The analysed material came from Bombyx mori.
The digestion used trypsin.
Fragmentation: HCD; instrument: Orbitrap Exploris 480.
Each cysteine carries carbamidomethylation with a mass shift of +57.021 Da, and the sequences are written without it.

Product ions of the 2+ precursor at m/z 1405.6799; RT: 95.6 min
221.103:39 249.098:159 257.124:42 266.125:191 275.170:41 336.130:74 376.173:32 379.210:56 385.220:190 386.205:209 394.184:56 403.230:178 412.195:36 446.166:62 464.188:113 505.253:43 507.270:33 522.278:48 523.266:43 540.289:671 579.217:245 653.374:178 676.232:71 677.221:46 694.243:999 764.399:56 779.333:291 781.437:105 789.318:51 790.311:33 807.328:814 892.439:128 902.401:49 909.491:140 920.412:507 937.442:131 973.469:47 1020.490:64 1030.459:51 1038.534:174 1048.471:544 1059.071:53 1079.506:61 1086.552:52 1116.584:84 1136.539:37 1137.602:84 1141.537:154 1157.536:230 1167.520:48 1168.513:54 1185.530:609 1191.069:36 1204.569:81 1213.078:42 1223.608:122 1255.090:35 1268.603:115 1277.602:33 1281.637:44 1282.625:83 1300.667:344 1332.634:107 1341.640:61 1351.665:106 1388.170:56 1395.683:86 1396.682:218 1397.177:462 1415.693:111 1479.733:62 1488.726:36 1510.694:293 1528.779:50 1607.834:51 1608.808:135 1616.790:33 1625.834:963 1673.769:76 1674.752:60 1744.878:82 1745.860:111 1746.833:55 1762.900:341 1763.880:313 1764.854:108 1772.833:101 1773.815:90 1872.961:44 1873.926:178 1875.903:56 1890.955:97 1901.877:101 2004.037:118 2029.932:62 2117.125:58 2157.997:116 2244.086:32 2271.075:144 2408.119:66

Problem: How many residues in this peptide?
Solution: 23 residues.

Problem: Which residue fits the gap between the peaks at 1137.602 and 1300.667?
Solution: Spacing 163.065 -> tyrosine (Y), residue mass 163.063.

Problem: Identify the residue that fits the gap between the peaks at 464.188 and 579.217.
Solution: For a gap of 115.029, the match is aspartate (D), with residue mass 115.027.

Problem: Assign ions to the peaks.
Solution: y2 +QK 275.170, y3 +Q 403.230, y4 +H 540.289, y5 +I 653.374, y6 +Q 781.437, y7 +Q 909.491, y8 +E 1038.534, y9 +V 1137.602, y10 +Y 1300.667, y11 +D 1415.693, y12 +L 1528.779, y13 +P 1625.834, y14 +H 1762.900, y15 +Q 1890.955, y16 +I 2004.037, y17 +I 2117.125, y17++ 1059.071, y18++ +D 1116.584, y21++ +SQD 1281.637, b2 +[-17.0265]-QH 249.098, b3 +S 336.130, b4 +Q 464.188, b5 +D 579.217, b6 +D 694.243, b7 +I 807.328, b8 +I 920.412, b9 +Q 1048.471, b10 +H 1185.530, b13 +PLD 1510.694, b14 +Y 1673.769, b15 +V 1772.833, b16 +E 1901.877, b17 +Q 2029.932, b18 +Q 2157.997, b18++ 1079.506, b19 +I 2271.075, b20 +H 2408.119, b20++ 1204.569, b21++ +Q 1268.603, b22++ +Q 1332.634, y3-H2O 385.220, y3-NH3 386.205, y4-H2O 522.278, y4-NH3 523.266, y6-NH3 764.399, y13-H2O 1607.834, y13-NH3 1608.808, y14-H2O 1744.878, y14-NH3 1745.860, y15-NH3 1873.926, y22-NH3++ 1341.640, b6-H2O 676.232, b6-NH3 677.221, b7-H2O 789.318, b8-H2O 902.401, b9-H2O 1030.459, b10-H2O 1167.520, b10-NH3 1168.513, a2 221.103, a7 779.333, a10 1157.536, parent-H2O++ 1396.682, parent-NH3++ 1397.177, QQ internal 257.124, QH internal 266.125, IQH internal 379.210, HQQ internal 394.184, QQIH internal 507.270

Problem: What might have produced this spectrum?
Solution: [-17.0265]-QHSQDDIIQHPLDYVEQQIHQQK
Match confidence: 0.99

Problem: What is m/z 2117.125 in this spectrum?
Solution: m/z 2117.125 corresponds to y17, i.e. the last 17 residues (IIQHPLDYVEQQIHQQK), charge 1+.